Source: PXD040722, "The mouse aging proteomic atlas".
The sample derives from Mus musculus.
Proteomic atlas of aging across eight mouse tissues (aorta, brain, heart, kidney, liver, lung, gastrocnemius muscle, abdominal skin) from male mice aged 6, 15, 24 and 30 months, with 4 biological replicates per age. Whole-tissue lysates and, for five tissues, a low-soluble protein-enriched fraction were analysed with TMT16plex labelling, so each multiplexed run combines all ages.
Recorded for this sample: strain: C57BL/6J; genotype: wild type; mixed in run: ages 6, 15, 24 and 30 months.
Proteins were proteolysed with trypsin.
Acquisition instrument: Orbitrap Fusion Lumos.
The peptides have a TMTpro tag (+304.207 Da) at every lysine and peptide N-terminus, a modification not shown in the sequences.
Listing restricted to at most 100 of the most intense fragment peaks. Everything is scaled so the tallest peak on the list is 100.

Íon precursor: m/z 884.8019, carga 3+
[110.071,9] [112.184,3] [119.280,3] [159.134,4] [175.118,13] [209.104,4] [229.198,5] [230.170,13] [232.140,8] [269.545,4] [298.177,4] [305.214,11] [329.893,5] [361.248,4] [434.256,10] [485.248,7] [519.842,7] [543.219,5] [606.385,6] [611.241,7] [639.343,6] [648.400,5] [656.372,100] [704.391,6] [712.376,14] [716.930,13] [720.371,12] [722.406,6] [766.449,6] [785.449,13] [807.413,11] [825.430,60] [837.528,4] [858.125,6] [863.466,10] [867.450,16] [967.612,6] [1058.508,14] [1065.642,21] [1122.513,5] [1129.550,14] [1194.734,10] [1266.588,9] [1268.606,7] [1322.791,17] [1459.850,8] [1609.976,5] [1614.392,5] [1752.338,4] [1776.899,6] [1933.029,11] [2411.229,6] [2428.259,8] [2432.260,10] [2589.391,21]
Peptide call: EKTVQQHAGETDPVTTM[Oxidation]R
Assignment confidence: 90%
Modified residues: oxidation on M17
Molecular formula: C99[13C]14H188N28[15N]4O38S
Calculated monoisotopic mass: 2651.3834 Da
Cleavages seen: 8 of 17
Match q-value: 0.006
Protein's organism: Mus musculus
Neutral mass: 2651.384 Da
Residues the ladder does not order: K2-T3, V4-Q5, G9-D12, P13-M17
Peak labels: 110.071 [immonium H], 175.118 [y_1], 305.214 [whole tag], 434.256 [b_1], 656.372 [y_6-CH4SO], 720.371 [y_6], 785.449 [b_9-H2O++], 863.466 [prec-CH4SO+++], 967.612 [b_3], 1058.508 [y_10-CH4SO], 1122.513 [y_10], 1129.550 [y_11-CH4SO], 1194.734 [b_5], 1322.791 [b_6], 1459.850 [b_7], 1933.029 [b_12]